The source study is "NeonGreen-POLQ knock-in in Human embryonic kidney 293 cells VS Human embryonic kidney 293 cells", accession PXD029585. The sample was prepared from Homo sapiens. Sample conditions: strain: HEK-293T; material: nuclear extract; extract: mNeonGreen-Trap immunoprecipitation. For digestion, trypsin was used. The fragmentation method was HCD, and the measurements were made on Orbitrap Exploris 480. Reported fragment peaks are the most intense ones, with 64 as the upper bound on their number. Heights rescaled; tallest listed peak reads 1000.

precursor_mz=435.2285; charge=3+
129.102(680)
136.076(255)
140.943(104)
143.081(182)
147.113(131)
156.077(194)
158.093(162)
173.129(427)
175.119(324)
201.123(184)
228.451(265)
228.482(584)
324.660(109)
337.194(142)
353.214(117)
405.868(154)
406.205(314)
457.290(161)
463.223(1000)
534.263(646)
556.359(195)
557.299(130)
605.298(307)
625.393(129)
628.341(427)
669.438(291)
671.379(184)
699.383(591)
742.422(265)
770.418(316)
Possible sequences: {"GRLTEAAAAGSGSR": 0.99}
PTMs: none
Chemical formula: C51H90N20O20
Error: -0.3 ppm
Share of listed intensity explained: 54%
Bonds covered: 7 of 13
Organism: Homo sapiens
Precursor neutral mass: 1302.664 Da
Fragment matches:
129.102(680) (?)
136.076(255) (?)
140.943(104) (?)
143.081(182) (int AA)
147.113(131) (?)
156.077(194) (?)
158.093(162) (y1-NH3+)
173.129(427) (?)
175.119(324) (y1+)
201.123(184) (?)
228.451(265) (?)
228.482(584) (?)
324.660(109) (?)
337.194(142) (?)
353.214(117) (?)
405.868(154) (?)
406.205(314) (y4+)
457.290(161) (?)
463.223(1000) (y5+)
534.263(646) (y6+)
556.359(195) (?)
557.299(130) (b5+)
605.298(307) (y7+)
625.393(129) (?)
628.341(427) (b6+)
669.438(291) (?)
671.379(184) (a7+)
699.383(591) (b7+)
742.422(265) (a8+)
770.418(316) (b8+)